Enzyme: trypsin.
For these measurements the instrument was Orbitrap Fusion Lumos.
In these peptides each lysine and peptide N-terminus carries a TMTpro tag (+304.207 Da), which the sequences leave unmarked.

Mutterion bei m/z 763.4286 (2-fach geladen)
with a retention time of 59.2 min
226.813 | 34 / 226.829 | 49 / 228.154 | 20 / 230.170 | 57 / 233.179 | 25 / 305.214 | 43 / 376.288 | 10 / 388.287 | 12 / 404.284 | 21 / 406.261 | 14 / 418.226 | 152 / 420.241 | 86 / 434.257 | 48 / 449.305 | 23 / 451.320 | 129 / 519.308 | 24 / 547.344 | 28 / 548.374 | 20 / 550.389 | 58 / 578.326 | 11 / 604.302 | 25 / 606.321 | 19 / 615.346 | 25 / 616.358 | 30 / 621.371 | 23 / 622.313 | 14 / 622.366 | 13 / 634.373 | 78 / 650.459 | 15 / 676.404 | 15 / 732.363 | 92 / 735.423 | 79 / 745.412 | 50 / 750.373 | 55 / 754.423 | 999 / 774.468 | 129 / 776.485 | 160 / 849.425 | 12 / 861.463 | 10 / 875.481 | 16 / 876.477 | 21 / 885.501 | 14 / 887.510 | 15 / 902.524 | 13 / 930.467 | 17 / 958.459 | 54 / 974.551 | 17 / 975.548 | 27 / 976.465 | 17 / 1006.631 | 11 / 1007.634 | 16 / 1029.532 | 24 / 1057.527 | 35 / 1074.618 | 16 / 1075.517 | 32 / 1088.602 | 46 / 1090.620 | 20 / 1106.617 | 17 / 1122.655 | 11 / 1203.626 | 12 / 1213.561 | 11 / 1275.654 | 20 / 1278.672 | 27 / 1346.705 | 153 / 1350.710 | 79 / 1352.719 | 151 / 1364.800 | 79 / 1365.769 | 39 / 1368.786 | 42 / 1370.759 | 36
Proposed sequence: DW[+15.9949]QPEVK (45%)
Measured neutral mass: 1524.843 Da
Fragment assignments: 305.214: cleaved tag, 420.241: b1, 451.320: y1, 550.389: y2, 604.302: b2-H2O, 622.313: b2, 732.363: b3-H2O, 750.373: b3, 754.423: parent-H2O++, 776.485: y4, 887.510: y5-NH3, 958.459: b5-H2O, 976.465: b5, 1057.527: b6-H2O, 1088.602: y6-H2O, 1106.617: y6